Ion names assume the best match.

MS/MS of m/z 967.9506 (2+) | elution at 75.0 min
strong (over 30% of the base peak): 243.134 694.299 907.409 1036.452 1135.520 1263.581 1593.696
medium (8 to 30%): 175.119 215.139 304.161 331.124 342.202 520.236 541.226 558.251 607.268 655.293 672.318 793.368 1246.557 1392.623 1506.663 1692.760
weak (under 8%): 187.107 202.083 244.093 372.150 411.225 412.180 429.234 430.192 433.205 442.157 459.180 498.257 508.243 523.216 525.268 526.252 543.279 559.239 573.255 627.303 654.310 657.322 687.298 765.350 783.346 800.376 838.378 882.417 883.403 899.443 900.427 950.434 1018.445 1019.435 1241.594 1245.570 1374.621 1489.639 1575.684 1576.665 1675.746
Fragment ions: 175.119 is y1, 304.161 is y2, 433.205 is y3, 520.236 is y4, 607.268 is y5, 694.299 is y6, 793.368 is y7, 907.409 is y8, 1036.452 is y9, 1135.520 is y10, 1263.581 is y11, 1392.623 is y12, 1506.663 is y13, 1593.696 is y14, 1692.760 is y15, 243.134 is b2, 342.202 is b3, 429.234 is b4, 543.279 is b5, 672.318 is b6, 800.376 is b7, 899.443 is b8, 1241.594 is b11, 1018.445 is y9-H2O, 1019.435 is y9-NH3, 1245.570 is y11-H2O, 1246.557 is y11-NH3, 1374.621 is y12-H2O, 1489.639 is y13-NH3, 1575.684 is y14-H2O, 1576.665 is y14-NH3, 1675.746 is y15-NH3, 838.378 is y15-NH3++, 411.225 is b4-H2O, 525.268 is b5-H2O, 526.252 is b5-NH3, 654.310 is b6-H2O, 655.293 is b6-NH3, 783.346 is b7-NH3, 882.417 is b8-NH3, 215.139 is a2, 187.107 is internal VS, 202.083 is internal SN, 244.093 is internal NE, 331.124 is internal SNE, 372.150 is internal NEQ, 430.192 is internal EVSN, 459.180 is internal SNEQ
Candidate: IEVSNEQVENVSSSEER (confident, 99%)
Monoisotopic mass: 1933.8865 Da; Mass error: +0.1 ppm; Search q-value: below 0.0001; Organism: Aquifex aeolicus; Observed mass: 1933.887 Da; Order not shown by the fragments: I1-E2

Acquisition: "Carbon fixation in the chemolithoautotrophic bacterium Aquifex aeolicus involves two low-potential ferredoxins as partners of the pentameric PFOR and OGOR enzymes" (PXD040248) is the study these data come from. Sample from Aquifex aeolicus. Protease: trypsin. The measurements used Q Exactive as the mass spectrometer and HCD for fragmentation.